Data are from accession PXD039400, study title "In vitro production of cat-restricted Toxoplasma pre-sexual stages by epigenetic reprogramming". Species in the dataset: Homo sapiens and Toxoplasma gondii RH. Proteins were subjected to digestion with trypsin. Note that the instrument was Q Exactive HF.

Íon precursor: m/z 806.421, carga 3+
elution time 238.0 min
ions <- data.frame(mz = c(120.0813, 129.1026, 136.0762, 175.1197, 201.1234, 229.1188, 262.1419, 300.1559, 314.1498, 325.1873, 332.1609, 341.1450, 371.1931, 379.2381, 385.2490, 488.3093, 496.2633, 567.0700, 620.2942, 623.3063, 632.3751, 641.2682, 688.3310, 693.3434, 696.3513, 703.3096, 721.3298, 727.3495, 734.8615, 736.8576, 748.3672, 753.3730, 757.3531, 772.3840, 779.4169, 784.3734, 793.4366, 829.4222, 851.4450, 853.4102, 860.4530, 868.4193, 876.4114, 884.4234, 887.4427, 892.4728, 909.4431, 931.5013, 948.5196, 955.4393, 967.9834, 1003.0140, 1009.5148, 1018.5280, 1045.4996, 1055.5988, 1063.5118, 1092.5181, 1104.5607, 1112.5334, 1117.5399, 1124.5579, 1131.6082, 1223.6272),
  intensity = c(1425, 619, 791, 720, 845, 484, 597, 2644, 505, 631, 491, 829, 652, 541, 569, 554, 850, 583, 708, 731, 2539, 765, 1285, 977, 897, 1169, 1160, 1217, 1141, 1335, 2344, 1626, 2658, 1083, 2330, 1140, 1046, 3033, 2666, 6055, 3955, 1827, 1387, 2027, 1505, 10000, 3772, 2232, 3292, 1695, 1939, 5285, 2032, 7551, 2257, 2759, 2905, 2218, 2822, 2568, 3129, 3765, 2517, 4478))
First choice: IADIAVQSSTAHVC(cam)LFTDILDK (90%)
Monoisotopic mass: 2416.2308 Da; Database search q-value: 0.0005; Protein's organism: Toxoplasma gondii
Explained peaks:
mz,ion
120.0813,immonium F
129.1026,y1-18
262.1419,y2
300.1559,b3
371.1931,internal ADIA
488.3093,y4
727.3495,b14(2+)
851.4450,y7
909.4431,y16-17(2+)
1003.0140,y18(2+)
1124.5579,y9
1223.6272,y10